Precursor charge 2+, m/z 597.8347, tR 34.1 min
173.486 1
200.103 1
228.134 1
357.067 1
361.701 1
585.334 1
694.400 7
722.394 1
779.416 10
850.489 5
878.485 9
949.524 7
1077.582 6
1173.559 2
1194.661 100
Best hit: ILRDSHGVAQV
Chance of being right: 99%
Modified residues: none
Precursor error: +2.7 ppm
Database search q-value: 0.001
From protein: Small ribosomal subunit protein uS15 (RPS13, P62277)
Residues: 53-63
Organism: Homo sapiens
Marked peaks:
173.486 1 ?
200.103 1 ?
228.134 1 y2-H2O
357.067 1 ?
361.701 1 b6 2+
585.334 1 b5
694.400 7 a6
722.394 1 b6
779.416 10 b7
850.489 5 a8
878.485 9 b8
949.524 7 b9
1077.582 6 b10
1173.559 2 ?
1194.661 100 precursor

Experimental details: Sample source (organism): Homo sapiens. Recorded for this sample: run type: fraction series; strain: SK-N-MC expressing HLA-A*02:01; material: cells; health: Ewing sarcoma; treatment: untreated; extract: HLA class I peptides (bb7.2 immunoprecipitation); fraction: 3. Data were acquired on peptides that had not been treated with a protease. Instrument of acquisition: Orbitrap Fusion.